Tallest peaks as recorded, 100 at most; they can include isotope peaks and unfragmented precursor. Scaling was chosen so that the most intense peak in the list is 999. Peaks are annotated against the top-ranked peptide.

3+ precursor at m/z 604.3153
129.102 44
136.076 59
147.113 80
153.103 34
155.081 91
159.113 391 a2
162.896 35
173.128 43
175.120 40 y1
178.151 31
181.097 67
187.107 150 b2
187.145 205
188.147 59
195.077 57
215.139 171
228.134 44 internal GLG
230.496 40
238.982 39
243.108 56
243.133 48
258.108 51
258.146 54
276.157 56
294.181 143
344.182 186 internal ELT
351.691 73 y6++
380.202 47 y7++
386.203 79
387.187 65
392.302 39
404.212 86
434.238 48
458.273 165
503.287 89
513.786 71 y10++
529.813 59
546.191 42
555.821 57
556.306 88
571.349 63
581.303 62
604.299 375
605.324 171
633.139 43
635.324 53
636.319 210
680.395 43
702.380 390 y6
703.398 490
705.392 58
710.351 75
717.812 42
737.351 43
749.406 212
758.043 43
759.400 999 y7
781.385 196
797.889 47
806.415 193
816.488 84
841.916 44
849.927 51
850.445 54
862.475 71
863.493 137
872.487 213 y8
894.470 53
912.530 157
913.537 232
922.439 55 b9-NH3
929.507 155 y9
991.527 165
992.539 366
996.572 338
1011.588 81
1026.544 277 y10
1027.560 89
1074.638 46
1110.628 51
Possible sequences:
1. SVLENQNPGLGPSELTR, 0.90
Formula: C76H127N23O28 | Precursor mass error: +1.1 ppm | Matched intensity: 32% | Bonds covered: 7 of 16 | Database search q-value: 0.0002 | Protein match: WD repeat and HMG-box DNA-binding protein 1 (LOC113502160, A0A7E5WFA3) | Position in protein: 880-896 | Protein's organism: Trichoplusia ni | Neutral mass: 1809.924 Da | Order taken from the database: S1-V2, L3-N7, P12-T16

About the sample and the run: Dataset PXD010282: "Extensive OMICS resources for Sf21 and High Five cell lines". Species listed for the study: Spodoptera frugiperda and Trichoplusia ni. Sample conditions: strain: High Five; material: cells; extract: tryptic peptides, high pH reversed-phase prefractionated; method: MaxQuant Andromeda peak list, HCD FTMS. The peptides come from proteins digested with trypsin. Fragments with a clear isotope pattern were recalculated as singly charged ions.